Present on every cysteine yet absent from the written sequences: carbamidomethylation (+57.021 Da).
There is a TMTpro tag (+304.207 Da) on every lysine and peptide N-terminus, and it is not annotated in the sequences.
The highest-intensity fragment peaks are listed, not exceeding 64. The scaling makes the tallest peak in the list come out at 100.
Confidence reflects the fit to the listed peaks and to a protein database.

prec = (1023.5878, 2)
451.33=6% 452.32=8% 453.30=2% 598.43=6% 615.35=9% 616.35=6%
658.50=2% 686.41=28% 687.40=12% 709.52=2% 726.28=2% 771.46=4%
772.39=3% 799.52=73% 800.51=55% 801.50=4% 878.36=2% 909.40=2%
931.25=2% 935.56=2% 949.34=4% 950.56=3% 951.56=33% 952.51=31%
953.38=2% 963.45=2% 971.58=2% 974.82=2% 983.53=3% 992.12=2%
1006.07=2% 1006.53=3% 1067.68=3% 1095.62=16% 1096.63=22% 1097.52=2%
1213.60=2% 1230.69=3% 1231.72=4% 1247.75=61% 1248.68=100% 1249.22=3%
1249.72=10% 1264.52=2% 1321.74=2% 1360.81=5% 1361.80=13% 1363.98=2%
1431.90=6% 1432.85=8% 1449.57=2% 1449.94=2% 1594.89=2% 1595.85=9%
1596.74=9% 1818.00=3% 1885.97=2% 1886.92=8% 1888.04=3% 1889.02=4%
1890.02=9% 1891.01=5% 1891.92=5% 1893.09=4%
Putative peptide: FYALPQAPQQFK - confident, 99%
Modifications: only the fixed ones | Chemical formula: C86[13C]14H150N18[15N]4O23 | Precursor mass error: +0.7 ppm | Species: Streptomyces formicae | Neutral mass: 2045.161 Da | Order not shown by the fragments: P5-A7, P8-Q10
Fragment ions: {"451.33": "y1", "452.32": "b1", "453.30": "b1 isotope", "598.43": "y2", "615.35": "b2", "658.50": "a3", "686.41": "b3", "687.40": "b3 isotope", "771.46": "a4", "799.52": "b4", "951.56": "y5", "1006.53": "b6-H2O", "1067.68": "a7", "1095.62": "b7", "1230.69": "y8-NH3", "1247.75": "y8", "1360.81": "y9", "1594.89": "y11", "1595.85": "b11", "1596.74": "b11 isotope"}

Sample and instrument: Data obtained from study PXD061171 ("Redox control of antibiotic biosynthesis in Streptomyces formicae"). Source organism: Streptomyces formicae. Recorded for this sample: material: whole-cell biomass; medium: SFM agar; time: 5 days growth. Enzyme: trypsin. Fragmentation: CID; instrument: Orbitrap Eclipse. Fragment masses are of low resolution, good to about 0.5 m/z.